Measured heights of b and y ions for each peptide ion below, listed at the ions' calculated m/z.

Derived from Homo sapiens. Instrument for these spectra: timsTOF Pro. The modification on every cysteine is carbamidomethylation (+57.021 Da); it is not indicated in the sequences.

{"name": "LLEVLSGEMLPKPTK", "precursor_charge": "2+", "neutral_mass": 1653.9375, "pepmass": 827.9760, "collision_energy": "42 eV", "m_z": [473.308, 568.370, 455.286, 570.361, 712.424, 841.467, 1407.792, 1000.550, 683.445, 345.213, 943.528, 655.403, 1299.734, 356.218, 1087.582, 1200.666], "rel_int": [100, 87, 86, 81, 74, 74, 66, 64, 60, 59, 59, 56, 56, 54, 53, 53], "annotation": ["y4", "b5", "b4", "y5", "b7", "b8", "b13", "y9", "y6", "y3", "y8", "b6", "y12", "b3", "y10", "y11"]}

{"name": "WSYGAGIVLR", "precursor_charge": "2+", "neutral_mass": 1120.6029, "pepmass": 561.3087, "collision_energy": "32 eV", "m_z": [685.436, 848.499, 628.414, 500.355, 387.271, 274.119, 494.203, 557.377, 935.531, 437.182], "rel_int": [100, 65, 47, 43, 42, 38, 36, 29, 29, 13], "annotation": ["y7", "y8", "y6", "y4", "y3", "b2", "b4", "y5", "y9", "b3"]}

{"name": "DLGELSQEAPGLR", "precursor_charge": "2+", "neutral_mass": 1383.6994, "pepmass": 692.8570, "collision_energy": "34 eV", "m_z": [770.416, 857.448, 513.314, 642.357, 442.277, 528.266, 615.298, 415.182, 970.532, 872.400, 1156.596], "rel_int": [100, 100, 91, 88, 87, 84, 72, 66, 65, 55, 55], "annotation": ["y7", "y8", "y5", "y6", "y4", "b5", "b6", "b4", "y9", "b8", "y11"]}

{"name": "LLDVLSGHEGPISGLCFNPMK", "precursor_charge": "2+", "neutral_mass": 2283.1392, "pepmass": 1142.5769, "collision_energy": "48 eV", "m_z": [375.206, 835.467, 342.202, 554.355, 489.249, 966.454, 964.510, 636.317, 1263.622], "rel_int": [100, 75, 72, 70, 66, 62, 61, 48, 7], "annotation": ["y3", "b8", "b3", "b5", "y4", "y8", "b9", "y5", "y11"]}

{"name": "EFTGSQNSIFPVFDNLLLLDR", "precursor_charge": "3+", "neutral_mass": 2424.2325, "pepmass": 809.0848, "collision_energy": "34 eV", "m_z": [657.874, 851.353, 1118.620, 629.398, 964.437, 742.482], "rel_int": [100, 88, 71, 66, 33, 32], "annotation": ["y11^2", "b8", "y9", "y5", "b9", "y6"]}

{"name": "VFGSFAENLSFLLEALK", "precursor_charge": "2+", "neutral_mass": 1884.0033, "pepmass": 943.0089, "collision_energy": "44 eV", "m_z": [920.545, 538.266, 247.144, 460.277, 391.198, 573.361, 738.346, 1494.820, 965.473, 304.166, 1347.752, 1276.715, 609.303, 686.445, 1625.821, 833.513, 1147.672, 1033.629, 1199.573, 1312.657], "rel_int": [100, 71, 65, 63, 55, 55, 50, 50, 42, 40, 39, 36, 33, 32, 28, 27, 24, 22, 13, 12], "annotation": ["y8", "b5", "b2", "y4", "b4", "y5", "b7", "y13", "b9", "b3", "y12", "y11", "b6", "y6", "b15", "y7", "y10", "y9", "b11", "b12"]}